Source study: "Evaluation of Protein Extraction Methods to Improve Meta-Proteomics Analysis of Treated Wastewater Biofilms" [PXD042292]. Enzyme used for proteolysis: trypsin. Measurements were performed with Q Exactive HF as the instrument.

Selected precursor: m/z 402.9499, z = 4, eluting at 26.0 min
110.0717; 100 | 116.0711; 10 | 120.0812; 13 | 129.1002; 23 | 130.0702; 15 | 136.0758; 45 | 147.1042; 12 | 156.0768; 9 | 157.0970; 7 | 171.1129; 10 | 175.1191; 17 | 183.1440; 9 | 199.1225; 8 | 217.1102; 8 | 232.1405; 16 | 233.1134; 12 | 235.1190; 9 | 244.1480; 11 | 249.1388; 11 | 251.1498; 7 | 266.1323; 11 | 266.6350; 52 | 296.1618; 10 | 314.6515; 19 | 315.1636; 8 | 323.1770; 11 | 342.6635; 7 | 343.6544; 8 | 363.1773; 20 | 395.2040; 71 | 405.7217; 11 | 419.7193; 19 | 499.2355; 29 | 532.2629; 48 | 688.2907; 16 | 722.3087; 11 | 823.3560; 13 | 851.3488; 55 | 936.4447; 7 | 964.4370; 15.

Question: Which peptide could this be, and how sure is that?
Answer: IYDRETGEIHYGR
Est. probability: 0.99
Other possibilities: none found

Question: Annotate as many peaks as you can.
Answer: 175.1191 = y1+ +R | 232.1405 = y2+ +G | 395.2040 = y3+ +Y | 532.2629 = y4+ +H | 266.6350 = y4++ | 323.1770 = y5++ +I | 499.2355 = y12+++ | 964.4370 = b8+ | 266.1323 = b4-NH3++ | 936.4447 = a8+ | 251.1498 = int(IH) | 110.0717 = imm. H | 136.0758 = imm. Y